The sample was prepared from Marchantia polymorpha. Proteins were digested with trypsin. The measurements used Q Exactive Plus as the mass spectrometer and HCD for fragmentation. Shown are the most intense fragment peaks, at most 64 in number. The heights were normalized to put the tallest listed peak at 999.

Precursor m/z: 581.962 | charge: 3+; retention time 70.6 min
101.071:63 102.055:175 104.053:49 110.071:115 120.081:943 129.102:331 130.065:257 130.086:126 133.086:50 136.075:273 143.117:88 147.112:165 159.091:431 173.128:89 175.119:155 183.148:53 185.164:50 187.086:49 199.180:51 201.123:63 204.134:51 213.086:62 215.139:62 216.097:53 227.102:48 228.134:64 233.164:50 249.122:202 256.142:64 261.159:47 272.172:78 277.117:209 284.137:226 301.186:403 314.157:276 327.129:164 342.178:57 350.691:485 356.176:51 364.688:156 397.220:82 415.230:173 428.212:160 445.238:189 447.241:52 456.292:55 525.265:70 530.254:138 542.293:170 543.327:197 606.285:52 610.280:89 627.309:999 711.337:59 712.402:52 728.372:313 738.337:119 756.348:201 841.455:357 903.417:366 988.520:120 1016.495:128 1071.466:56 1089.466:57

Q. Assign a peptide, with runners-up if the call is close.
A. KTTNPWLFEPDNPGK (firm, 99%)

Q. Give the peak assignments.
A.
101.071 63 none
102.055 175 imm E
104.053 49 none
110.071 115 none
120.081 943 imm F
129.102 331 y1-H2O
130.065 257 none
130.086 126 y1-NH3
133.086 50 none
136.075 273 none
143.117 88 none
147.112 165 y1
159.091 431 imm W
173.128 89 none
175.119 155 none
183.148 53 none
185.164 50 none
187.086 49 none
199.180 51 none
201.123 63 none
204.134 51 y2
213.086 62 int(PD)
215.139 62 none
216.097 53 int(TN)
227.102 48 int(EP)
228.134 64 none
233.164 50 int(LF-CO)
249.122 202 int(FE-CO)
256.142 64 int(PW-CO)
261.159 47 int(LF)
272.172 78 none
277.117 209 int(FE)
284.137 226 int(PW)
301.186 403 y3
314.157 276 y6++
327.129 164 int(PDN)
342.178 57 none
350.691 485 none
356.176 51 b6-NH3++
364.688 156 b6++
397.220 82 y4-H2O
415.230 173 y4
428.212 160 b4-NH3
445.238 189 b4
447.241 52 int(WLF)
456.292 55 none
525.265 70 b5-NH3
530.254 138 y5
542.293 170 b5
543.327 197 none
606.285 52 none
610.280 89 y6-NH3
627.309 999 y6
711.337 59 b6-NH3
712.402 52 none
728.372 313 b6
738.337 119 y7-H2O
756.348 201 y7
841.455 357 b7
903.417 366 y8
988.520 120 b8
1016.495 128 y9
1071.466 56 none
1089.466 57 none